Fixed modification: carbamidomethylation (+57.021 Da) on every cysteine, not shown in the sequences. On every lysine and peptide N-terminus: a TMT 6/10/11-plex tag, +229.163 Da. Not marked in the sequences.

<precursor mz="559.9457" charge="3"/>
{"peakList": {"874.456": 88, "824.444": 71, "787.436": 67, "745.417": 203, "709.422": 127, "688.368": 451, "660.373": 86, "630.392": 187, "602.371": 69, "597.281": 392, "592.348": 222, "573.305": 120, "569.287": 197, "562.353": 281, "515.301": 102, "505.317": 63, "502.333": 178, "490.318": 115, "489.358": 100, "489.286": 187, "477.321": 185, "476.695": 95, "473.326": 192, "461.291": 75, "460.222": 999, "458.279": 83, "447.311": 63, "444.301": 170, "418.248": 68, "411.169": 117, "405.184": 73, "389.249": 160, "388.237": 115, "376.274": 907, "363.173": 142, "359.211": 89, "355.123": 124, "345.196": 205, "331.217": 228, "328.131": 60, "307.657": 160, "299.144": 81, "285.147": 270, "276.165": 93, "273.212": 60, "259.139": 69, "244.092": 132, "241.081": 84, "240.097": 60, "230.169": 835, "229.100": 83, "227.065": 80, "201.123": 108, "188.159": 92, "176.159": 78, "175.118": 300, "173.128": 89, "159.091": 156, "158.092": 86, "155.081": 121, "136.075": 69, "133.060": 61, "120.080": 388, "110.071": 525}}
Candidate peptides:
1. N[Deamidated]DHQEDFWK [99%]
Modifications: deamidation on N1 | Calculated monoisotopic mass: 1676.8200 Da | Error: -2.8 ppm | Bond coverage: 8 of 8 | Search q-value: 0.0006 | Measured neutral mass: 1676.815 Da | Stretches of unproven order: none
Ion assignments: 110.071 is immonium H; 120.080 is immonium F; 159.091 is immonium W; 230.169 is tag ion; 299.144 is b3++; 345.196 is b1+; 363.173 is b4++; 376.274 is y1+; 460.222 is b2+; 476.695 is b6-NH3++; 562.353 is y2+; 569.287 is a3+; 597.281 is b3+; 709.422 is y3+; 824.444 is y4+

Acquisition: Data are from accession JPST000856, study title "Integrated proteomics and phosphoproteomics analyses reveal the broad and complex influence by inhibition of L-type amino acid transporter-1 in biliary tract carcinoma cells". Taxon: Homo sapiens. Conditions of this sample: strain: KKU-100; material: biliary tract cancer cells; extract: whole proteome. The digestion used trypsin. Which instrument? Q Exactive.